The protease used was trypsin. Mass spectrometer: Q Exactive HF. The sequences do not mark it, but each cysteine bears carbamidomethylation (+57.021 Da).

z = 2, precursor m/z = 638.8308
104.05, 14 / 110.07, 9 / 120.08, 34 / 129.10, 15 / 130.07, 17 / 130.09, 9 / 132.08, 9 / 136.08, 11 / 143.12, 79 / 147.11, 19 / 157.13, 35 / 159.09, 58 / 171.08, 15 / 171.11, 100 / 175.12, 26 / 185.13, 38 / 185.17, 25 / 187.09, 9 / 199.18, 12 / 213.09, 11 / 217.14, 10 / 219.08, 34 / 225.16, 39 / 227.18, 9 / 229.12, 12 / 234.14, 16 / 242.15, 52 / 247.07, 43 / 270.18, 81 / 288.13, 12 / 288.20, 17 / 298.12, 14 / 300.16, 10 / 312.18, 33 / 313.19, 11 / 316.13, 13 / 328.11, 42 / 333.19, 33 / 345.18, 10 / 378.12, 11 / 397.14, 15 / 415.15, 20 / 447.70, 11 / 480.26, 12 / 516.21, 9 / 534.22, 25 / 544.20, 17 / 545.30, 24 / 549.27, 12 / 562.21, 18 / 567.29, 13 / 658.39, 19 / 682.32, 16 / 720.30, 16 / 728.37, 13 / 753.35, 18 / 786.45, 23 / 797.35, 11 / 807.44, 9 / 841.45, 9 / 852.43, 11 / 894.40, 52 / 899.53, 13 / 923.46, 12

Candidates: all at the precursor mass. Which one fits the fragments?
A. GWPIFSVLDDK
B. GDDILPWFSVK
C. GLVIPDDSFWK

Choice C (GLVIPDDSFWK). The number of matched b and y ions is 1 for A, 1 for B and 10 for C.

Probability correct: 0.99
Annotated peaks:
b2: 171.11
b3: 270.18
a2: 143.12
imm(W): 159.09
y7: 894.40
int. PDD: 328.11
imm(F): 120.08
y2: 333.19
int. PDDS: 415.15
y1: 147.11
int. PDDSF: 562.21
y5: 682.32
y1-H2O: 129.10
y4: 567.29
y3: 480.26
y7^2: 447.70
y6: 797.35
y1-NH3: 130.09